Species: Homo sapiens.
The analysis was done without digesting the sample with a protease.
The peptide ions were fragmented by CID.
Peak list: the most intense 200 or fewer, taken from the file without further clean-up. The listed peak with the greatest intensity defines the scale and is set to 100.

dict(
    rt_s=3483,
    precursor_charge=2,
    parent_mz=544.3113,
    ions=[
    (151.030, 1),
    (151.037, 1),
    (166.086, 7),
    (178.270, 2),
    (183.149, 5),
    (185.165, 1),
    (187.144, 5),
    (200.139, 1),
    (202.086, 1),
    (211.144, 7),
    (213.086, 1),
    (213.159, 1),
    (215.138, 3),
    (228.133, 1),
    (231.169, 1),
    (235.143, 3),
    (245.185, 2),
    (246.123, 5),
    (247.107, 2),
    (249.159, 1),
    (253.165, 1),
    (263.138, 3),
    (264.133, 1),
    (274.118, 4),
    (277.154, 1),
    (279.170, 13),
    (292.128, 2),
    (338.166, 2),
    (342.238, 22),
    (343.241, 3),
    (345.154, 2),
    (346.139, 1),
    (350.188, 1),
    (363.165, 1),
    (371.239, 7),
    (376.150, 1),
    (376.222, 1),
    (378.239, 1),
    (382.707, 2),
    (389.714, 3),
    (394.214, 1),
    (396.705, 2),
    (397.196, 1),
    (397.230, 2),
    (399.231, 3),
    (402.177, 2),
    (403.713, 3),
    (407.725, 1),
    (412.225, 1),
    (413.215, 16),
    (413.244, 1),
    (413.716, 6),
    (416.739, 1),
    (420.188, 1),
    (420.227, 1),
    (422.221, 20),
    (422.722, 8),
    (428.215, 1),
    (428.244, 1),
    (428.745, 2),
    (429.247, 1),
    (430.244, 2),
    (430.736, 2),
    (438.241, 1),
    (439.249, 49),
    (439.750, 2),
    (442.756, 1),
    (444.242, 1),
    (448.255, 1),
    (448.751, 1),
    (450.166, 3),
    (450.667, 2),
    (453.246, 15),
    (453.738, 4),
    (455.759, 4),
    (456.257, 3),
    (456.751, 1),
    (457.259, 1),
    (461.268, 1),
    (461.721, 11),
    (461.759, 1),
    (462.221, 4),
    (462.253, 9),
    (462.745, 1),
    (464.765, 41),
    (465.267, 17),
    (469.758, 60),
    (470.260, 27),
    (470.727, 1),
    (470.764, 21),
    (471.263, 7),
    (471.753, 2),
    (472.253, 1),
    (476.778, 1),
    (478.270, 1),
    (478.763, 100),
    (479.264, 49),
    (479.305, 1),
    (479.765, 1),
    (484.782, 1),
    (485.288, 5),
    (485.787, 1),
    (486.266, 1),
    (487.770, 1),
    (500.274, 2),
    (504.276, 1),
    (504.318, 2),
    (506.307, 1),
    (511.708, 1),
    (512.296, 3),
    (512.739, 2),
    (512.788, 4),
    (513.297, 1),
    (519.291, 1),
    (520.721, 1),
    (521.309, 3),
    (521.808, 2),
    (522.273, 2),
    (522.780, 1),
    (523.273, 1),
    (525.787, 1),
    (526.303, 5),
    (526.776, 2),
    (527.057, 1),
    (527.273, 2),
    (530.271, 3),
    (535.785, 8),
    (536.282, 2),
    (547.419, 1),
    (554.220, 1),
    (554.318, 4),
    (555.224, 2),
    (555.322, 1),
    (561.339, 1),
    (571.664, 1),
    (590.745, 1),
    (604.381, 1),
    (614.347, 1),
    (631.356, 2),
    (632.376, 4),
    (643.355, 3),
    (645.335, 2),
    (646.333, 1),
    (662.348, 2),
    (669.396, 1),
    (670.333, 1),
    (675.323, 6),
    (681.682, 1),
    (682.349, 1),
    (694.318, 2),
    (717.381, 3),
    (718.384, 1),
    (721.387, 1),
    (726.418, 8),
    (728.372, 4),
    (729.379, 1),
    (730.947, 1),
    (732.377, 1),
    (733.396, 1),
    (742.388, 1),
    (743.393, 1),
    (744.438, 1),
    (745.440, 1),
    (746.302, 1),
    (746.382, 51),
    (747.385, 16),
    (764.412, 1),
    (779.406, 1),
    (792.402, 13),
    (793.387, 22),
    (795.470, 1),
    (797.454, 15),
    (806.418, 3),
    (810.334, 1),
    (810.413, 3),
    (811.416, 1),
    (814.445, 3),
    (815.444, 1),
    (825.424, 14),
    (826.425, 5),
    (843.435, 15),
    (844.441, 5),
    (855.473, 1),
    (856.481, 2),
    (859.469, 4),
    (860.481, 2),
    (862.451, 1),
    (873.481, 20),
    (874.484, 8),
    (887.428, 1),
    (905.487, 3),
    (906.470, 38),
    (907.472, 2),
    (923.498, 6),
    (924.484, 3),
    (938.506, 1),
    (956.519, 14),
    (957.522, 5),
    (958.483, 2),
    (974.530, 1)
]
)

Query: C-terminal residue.
L/I (leucine or isoleucine).

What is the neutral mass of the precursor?
1086.608 Da, where the mass equals 2 times (m/z − 1.00728).

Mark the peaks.
y2 245.185
y3 342.238
y5 554.318
y6 717.381
y7 873.481
b2 215.138
b3 371.239
b5 631.356
b6 746.382
b7 843.435
b7++ 422.221
b8 956.519
b8++ 478.763
y7-H2O 855.473
y8-H2O++ 484.782
b6-H2O 728.372
b7-H2O 825.424
b7-H2O++ 413.215
b8-H2O 938.506
b8-H2O++ 469.758
a2 187.144
a6 718.384
a7 815.444
internal-PL-CO 183.149
internal-PL 211.144
internal-PD 213.086
internal-YPD 376.150
y3 iso1 343.241
b7-H2O++ iso1 413.716
b7++ iso1 422.722
b8-H2O++ iso1 470.260
b8-H2O++ iso2 470.764
b8-H2O++ iso3 471.263
b8++ iso1 479.264
b8++ iso2 479.765
y5 iso1 555.322
b6-H2O iso1 729.379
b6 iso1 747.385
b7-H2O iso1 826.425
b7 iso1 844.441
y7 iso1 874.484
b8 iso1 957.522

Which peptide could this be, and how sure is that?
TIRYPDPLI
Assignment confidence: 99%
Likely interfering peptide: QYAGKYVLF [z=2] - y1 166.086, y2 279.170, b2 292.128, b3 363.165, y3 378.239, b4 420.188, y5 669.396, y6 726.418, y7 797.454, b7 810.413, b8 923.498